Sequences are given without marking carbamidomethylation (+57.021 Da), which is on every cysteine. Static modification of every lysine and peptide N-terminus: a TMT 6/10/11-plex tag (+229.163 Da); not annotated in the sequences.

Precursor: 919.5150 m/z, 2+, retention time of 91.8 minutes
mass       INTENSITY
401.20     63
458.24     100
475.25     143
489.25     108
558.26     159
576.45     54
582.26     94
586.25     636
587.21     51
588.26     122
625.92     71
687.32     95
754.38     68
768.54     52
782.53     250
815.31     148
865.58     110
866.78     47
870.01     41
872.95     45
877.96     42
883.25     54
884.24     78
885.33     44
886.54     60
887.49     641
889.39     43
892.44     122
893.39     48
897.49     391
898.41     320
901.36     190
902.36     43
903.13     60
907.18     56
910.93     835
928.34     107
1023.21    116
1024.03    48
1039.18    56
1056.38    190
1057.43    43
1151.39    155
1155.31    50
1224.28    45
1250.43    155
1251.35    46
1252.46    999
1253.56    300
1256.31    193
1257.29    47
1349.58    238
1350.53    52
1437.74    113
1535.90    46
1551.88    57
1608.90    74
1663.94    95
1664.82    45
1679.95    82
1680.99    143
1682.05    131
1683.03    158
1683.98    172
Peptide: GNGQPVQLQVVWQR
Confidence: high
Calculated monoisotopic mass: 1837.0162 Da; Mass error: -0.4 ppm; Matched intensity: 51%; Bond coverage: 13 of 13; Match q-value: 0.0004
Matched peaks: y3 = 489.25, y4 = 588.26, y5 = 687.32, y6 = 815.31, y7 = 928.34, y8 = 1056.38, y9 = 1155.31, y10 = 1252.46, y12 = 1437.74, y13 = 1551.88, b2 = 401.20, b3 = 458.24, b4 = 586.25, b6 = 782.53, b8 = 1023.21, b9 = 1151.39, b10 = 1250.43, b11 = 1349.58, b12 = 1535.90, b13 = 1663.94, b7-H2O = 892.44, a4 = 558.26, a6 = 754.38, b4 M+1 = 587.21, b8 M+1 = 1024.03, y8 M+1 = 1057.43, b10 M+1 = 1251.35, y10 M+1 = 1253.56, b11 M+1 = 1350.53, b13 M+1 = 1664.82

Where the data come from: The material is from Homo sapiens. Experimental condition: run type: fraction series; material: hiPSC-derived pancreatic endocrine cells and adult pancreatic islets (mixed in TMT pool); extract: basic pH reversed-phase peptide fraction. The proteins were cleaved with trypsin. Fragmentation by CID; spectra measured on Orbitrap Fusion. The fragment scans are low resolution (about ±0.5 m/z).